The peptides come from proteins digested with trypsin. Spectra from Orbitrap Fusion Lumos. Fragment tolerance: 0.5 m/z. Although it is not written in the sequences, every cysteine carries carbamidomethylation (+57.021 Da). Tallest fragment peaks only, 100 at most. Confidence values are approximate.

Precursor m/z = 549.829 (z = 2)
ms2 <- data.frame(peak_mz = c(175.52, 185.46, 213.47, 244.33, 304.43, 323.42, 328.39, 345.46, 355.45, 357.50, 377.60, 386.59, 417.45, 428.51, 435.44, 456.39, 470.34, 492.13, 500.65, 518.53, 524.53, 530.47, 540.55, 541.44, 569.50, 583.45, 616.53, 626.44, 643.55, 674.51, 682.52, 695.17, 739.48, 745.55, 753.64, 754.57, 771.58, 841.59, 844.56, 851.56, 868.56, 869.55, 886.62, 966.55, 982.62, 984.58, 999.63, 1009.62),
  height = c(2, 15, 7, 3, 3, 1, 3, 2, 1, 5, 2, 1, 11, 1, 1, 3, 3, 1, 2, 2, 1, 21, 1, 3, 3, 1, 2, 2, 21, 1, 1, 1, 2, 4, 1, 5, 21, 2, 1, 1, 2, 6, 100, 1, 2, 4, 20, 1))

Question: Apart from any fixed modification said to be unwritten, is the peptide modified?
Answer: No, nothing to report.

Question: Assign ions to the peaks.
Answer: 304.43 y2 +ER | 417.45 y3 +L | 530.47 y4 +I | 643.55 y5 +L | 771.58 y6 +Q | 886.62 y7 +D | 999.63 y8 +L | 500.65 y8^2 | 213.47 b2 +VL | 328.39 b3 +D | 456.39 b4 +Q | 569.50 b5 +L | 682.52 b6 +I | 754.57 y6-NH3 | 869.55 y7-NH3 | 185.46 a2

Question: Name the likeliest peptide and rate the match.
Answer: VLDQLILER
ID confidence: 99%

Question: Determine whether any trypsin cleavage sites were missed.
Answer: None present.